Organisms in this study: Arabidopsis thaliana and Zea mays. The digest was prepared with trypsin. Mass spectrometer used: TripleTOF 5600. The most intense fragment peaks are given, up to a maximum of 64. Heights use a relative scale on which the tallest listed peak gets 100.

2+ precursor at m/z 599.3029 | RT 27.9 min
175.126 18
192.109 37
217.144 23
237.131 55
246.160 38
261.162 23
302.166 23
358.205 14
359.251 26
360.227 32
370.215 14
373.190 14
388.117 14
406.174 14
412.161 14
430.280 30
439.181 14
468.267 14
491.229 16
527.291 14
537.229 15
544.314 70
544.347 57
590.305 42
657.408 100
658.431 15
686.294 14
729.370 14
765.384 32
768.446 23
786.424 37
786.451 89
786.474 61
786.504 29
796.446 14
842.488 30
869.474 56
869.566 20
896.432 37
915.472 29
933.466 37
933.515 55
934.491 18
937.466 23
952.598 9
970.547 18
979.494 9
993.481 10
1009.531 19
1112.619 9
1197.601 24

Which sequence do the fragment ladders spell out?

The precursor appears at m/z 599.3029 with charge 2+; its neutral mass is 1196.591 Da.

y fragments, read from the C-terminus, starting with one water and one proton (19.018):
y1 175.126: +156.108 = R
y2 246.160: +71.034 = A
y3 359.251: +113.091 = L/I
y4 430.280: +71.029 = A
y5 544.314: +114.034 = N
y6 657.408: +113.094 = L/I
y7 786.451: +129.043 = E
From the last y ion up to MH+: 411.15 = unidentified residues

What the steps support is <gap 411.15>ELNALAR; they leave the rest open. L stands for leucine or isoleucine, which have the same mass.

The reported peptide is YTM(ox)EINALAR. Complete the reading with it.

411.15 Da is YTM(ox), whose residues add up to 411.146.
The peptide's calculated mass is 1196.586 Da.

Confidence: confident, 99%
Interpreted peaks: 175.126: y1 | 237.131: a2 | 246.160: y2 | 359.251: y3 | 370.215: internal-NALA | 412.161: b3 | 430.280: y4 | 527.291: y5-NH3 | 544.314: y5 | 590.305: precursor-H2O^2 | 657.408: y6 | 768.446: y7-H2O | 786.451: y7 | 915.472: y8-H2O | 933.466: y8 | 970.547: y9-CH4SO | 1197.601: precursor